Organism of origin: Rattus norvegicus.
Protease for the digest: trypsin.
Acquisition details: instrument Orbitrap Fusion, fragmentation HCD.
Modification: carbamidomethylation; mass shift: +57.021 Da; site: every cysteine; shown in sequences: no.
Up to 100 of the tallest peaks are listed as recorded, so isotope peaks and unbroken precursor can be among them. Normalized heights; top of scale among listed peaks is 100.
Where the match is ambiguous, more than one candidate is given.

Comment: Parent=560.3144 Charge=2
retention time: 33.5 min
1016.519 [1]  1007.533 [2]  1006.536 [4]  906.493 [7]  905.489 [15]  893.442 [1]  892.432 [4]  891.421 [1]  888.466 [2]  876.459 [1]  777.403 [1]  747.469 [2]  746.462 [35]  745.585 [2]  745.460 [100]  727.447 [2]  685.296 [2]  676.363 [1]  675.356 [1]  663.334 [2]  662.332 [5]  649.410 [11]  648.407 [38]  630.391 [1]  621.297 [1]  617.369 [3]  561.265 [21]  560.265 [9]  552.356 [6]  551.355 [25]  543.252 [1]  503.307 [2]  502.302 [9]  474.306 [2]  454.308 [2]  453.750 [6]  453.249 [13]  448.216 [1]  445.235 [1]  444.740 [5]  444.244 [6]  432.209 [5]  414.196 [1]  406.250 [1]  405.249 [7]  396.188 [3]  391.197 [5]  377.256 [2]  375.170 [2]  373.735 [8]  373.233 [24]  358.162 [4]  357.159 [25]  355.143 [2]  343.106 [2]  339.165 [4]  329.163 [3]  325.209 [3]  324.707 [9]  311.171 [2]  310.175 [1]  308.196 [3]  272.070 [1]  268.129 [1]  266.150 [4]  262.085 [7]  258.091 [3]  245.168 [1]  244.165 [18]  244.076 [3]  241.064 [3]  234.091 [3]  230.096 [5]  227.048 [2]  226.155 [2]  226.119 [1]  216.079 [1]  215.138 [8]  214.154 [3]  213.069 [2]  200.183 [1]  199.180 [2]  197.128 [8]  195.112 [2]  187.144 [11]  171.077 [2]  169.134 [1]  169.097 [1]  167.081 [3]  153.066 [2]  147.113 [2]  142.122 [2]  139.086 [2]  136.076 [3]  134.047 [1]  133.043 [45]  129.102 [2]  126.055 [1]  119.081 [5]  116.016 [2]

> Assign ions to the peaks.
y1 147.113
y2 244.165
y5 551.355
y6 648.407
y6^2+ 324.707
y7 745.460
y7^2+ 373.233
y8 905.489
y8^2+ 453.249
y9 1006.536
b2 215.138
b3 375.170
b8 876.459
y1-H2O 129.102
y2-H2O 226.155
y8-NH3 888.466
b2-H2O 197.128
b3-H2O 357.159
a2 187.144
internal-PP 195.112
internal-CP-CO 230.096
internal-TC-CO 234.091
internal-TC-H2O 244.076
internal-CP 258.091
internal-TC 262.085
internal-PPI 308.196
internal-CPP 355.143
internal-PPPI 405.249
internal-PPPPI 502.302
immonium C(cam) 133.043
immonium C(cam) iso1 134.047
y2 iso1 245.168
y6^2+ iso1 325.209
b3-H2O iso1 358.162
y7^2+ iso1 373.735
internal-PPPI iso1 406.250
y8^2+ iso1 453.750
internal-PPPPI iso1 503.307
y5 iso1 552.356
y6 iso1 649.410
y7 iso1 746.462
y7 iso2 747.469
y8 iso1 906.493
y9 iso1 1007.533

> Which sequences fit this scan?
ITCPPPPIPK - very strong

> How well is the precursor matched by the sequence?
Referenced to the computed m/z of 560.3152, the error is -1.4 ppm.

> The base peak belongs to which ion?
Ion: y7. m/z: 745.460. Corresponds to the last 7 residues (PPPPIPK), charge 1+.